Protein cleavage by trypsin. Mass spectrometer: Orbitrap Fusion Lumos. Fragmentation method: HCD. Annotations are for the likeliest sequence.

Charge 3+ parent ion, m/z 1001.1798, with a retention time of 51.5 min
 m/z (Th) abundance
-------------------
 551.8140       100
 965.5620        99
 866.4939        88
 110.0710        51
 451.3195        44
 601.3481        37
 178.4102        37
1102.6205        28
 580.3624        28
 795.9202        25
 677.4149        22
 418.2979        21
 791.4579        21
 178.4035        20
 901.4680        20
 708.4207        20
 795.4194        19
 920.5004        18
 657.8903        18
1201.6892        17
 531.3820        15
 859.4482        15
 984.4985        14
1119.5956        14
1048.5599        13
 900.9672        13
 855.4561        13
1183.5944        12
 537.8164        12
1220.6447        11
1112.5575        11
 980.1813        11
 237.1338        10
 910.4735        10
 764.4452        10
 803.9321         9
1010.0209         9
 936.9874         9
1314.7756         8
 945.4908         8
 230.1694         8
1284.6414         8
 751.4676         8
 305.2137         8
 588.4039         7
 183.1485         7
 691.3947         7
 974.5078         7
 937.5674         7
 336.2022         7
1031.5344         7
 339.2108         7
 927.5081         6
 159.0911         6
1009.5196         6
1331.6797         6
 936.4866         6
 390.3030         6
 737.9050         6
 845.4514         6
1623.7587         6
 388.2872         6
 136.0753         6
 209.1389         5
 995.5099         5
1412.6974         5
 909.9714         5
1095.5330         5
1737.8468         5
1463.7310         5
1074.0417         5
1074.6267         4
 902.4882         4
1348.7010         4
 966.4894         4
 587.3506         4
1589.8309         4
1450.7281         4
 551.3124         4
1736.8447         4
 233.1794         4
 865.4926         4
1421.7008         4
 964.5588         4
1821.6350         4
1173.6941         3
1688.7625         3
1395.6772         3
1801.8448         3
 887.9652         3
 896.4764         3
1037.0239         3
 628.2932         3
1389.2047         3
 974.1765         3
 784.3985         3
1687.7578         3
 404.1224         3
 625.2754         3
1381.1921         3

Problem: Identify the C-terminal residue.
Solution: It is lysine (K).

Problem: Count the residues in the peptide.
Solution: The peptide is 20 residues long.

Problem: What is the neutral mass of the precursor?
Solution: With 1.00728 as the proton mass, (m/z − 1.00728) × 3 = 3000.518 Da.

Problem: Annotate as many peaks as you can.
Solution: 451.3195 (y1); 580.3624 (y2); 708.4207 (y3); 855.4561 (y4); 984.4985 (y5); 1112.5575 (y6); 1183.5944 (y7); 1284.6414 (y8); 1412.6974 (y9); 1687.7578 (y11); 418.2979 (b1); 531.3820 (b2); 588.4039 (b3); 751.4676 (b4); 866.4939 (b5); 965.5620 (b6); 1102.6205 (b7); 551.8140 (b7(2+)); 1201.6892 (b8); 601.3481 (b8(2+)); 1314.7756 (b9); 657.8903 (b9(2+)); 737.9050 (b10(2+)); 1589.8309 (b11); 795.4194 (b11(2+)); 859.4482 (b12(2+)); 909.9714 (b13(2+)); 945.4908 (b14(2+)); 1009.5196 (b15(2+)); 1074.0417 (b16(2+)); 691.3947 (y3-NH3); 791.4579 (y4-CH4SO); 920.5004 (y5-CH4SO); 966.4894 (y5-H2O); 1048.5599 (y6-CH4SO); 1095.5330 (y6-NH3); 1119.5956 (y7-CH4SO); 1220.6447 (y8-CH4SO); 1348.7010 (y9-CH4SO); 1395.6772 (y9-NH3); 1463.7310 (y10-CH4SO); 1623.7587 (y11-CH4SO); 1736.8447 (y12-CH4SO); 900.9672 (b13-H2O(2+)); 936.4866 (b14-H2O(2+)); 390.3030 (a1); 937.5674 (a6); 1074.6267 (a7); 1173.6941 (a8); 995.5099 (prec-NH3(3+)); 209.1389 (int VH-CO); 237.1338 (int VH); 336.2022 (int VHV); 404.1224 (int C(cam)DQ); 110.0710 (imm(H)); 136.0753 (imm(Y)); 305.2137 (tag ion); 795.9202 (b11(2+) 13C); 901.4680 (b13-H2O(2+) 13C); 910.4735 (b13(2+) 13C); 936.9874 (b14-H2O(2+) 13C); 1010.0209 (b15(2+) 13C); 1688.7625 (y11 13C); 1737.8468 (y12-CH4SO 13C)

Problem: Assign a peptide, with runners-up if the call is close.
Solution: (tmtpro)-LLGYDVHVLC(cam)DQTAQEM(ox)QEK(tmtpro)
Posterior probability: 99%

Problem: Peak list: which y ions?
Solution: y1, y2, y3, y4, y5, y6, y7, y8, y9 and y11.

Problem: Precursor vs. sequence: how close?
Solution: We calculate m/z 1001.1800, so the error is -0.2 ppm.

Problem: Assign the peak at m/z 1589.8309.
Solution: You are looking at b11 at m/z 1589.8309, which corresponds to the first 11 residues (LLGYDVHVLCD), charge 1+.

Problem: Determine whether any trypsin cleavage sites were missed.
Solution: No site was missed.